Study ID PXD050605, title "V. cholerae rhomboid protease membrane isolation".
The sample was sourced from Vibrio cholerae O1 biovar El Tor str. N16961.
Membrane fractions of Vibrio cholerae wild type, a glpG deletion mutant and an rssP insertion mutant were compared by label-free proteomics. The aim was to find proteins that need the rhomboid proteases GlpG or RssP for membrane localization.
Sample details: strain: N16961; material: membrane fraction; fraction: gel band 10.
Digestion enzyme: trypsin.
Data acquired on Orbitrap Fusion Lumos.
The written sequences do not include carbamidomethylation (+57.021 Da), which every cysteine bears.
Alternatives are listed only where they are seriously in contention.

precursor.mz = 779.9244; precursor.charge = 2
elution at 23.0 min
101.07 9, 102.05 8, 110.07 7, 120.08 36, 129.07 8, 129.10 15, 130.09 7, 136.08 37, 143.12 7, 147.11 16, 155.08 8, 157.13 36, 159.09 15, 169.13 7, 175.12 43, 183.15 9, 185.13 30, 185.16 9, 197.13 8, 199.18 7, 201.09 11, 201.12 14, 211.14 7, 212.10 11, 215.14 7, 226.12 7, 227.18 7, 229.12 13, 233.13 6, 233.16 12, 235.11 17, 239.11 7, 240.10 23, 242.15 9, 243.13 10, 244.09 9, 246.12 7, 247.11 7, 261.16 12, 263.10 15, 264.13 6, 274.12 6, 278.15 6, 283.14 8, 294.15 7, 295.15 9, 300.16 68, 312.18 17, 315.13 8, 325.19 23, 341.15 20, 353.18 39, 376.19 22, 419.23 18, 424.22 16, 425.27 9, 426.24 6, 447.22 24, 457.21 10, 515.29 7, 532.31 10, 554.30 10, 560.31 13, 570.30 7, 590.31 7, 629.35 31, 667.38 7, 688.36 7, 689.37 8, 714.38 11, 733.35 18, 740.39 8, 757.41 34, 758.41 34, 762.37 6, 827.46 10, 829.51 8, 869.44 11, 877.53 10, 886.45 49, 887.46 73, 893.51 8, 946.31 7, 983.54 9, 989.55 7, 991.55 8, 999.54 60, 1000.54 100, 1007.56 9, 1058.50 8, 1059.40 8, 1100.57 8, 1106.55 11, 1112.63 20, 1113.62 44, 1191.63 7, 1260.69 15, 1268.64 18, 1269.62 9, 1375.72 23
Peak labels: 175.12 -> y1; 312.18 -> y2; 629.35 -> y5; 757.41 -> y6; 886.45 -> y7; 999.54 -> y8; 1112.63 -> y9; 185.13 -> b2; 300.16 -> b3; 447.22 -> b4; 560.31 -> b5; 295.15 -> y2-NH3; 740.39 -> y6-NH3; 157.13 -> a2; 419.23 -> a4; 532.31 -> a5; 315.13 -> int. EQG; 376.19 -> int. LDF; 101.07 -> immonium Q; 102.05 -> immonium E; 110.07 -> immonium H; 120.08 -> immonium F
Call: ALDFLLEQGFIHR [confident, 99%]
Calculated monoisotopic mass: 1557.8304 Da; Precursor error: +2.5 ppm; Explained intensity: 35%; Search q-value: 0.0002; From protein: Ferric uptake regulation protein (zur, A0A1V9M5Z0); Precursor neutral mass: 1557.834 Da; Order not fixed by the main ion series: A1-L2, G9-I11